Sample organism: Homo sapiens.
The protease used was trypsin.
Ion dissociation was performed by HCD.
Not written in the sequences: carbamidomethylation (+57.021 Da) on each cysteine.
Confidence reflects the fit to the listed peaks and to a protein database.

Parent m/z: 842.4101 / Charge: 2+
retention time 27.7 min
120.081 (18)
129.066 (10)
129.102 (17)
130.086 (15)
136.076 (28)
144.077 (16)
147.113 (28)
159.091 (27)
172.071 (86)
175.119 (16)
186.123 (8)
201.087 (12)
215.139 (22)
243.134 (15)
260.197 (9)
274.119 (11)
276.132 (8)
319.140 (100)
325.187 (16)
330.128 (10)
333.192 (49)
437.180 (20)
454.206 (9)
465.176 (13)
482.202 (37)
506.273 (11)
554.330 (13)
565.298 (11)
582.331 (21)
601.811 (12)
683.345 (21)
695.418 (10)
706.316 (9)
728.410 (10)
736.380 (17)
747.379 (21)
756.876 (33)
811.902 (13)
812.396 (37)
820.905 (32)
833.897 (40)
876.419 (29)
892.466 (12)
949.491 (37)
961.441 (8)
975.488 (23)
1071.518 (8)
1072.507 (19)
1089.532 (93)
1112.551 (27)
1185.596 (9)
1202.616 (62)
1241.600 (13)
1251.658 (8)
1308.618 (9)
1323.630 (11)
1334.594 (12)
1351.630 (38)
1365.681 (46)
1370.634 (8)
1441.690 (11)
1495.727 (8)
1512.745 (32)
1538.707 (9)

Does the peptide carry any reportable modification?
The answer is yes: carbamylation on the N-terminus.

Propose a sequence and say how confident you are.
[+43.0058]-QFYINVEREEWK, probability 0.99

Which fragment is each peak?
m/z 147.113: y1
m/z 333.192: y2
m/z 747.379: y5
m/z 876.419: y6
m/z 975.488: y7
m/z 1089.532: y8
m/z 1202.616: y9
m/z 601.811: y9++
m/z 1365.681: y10
m/z 683.345: y10++
m/z 1512.745: y11
m/z 756.876: y11++
m/z 172.071: b1
m/z 319.140: b2
m/z 482.202: b3
m/z 1351.630: b10
m/z 129.102: y1-H2O
m/z 130.086: y1-NH3
m/z 1071.518: y8-H2O
m/z 1072.507: y8-NH3
m/z 1185.596: y9-NH3
m/z 1495.727: y11-NH3
m/z 465.176: b3-NH3
m/z 1334.594: b10-NH3
m/z 144.077: a1
m/z 454.206: a3
m/z 1323.630: a10
m/z 833.897: precursor-NH3++
m/z 120.081: imm F
m/z 136.076: imm Y
m/z 159.091: imm W

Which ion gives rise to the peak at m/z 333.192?
The ion observed at m/z 333.192 is y2. It represents the last 2 residues (WK), charge 1+.

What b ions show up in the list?
b1, b2, b3 and b10.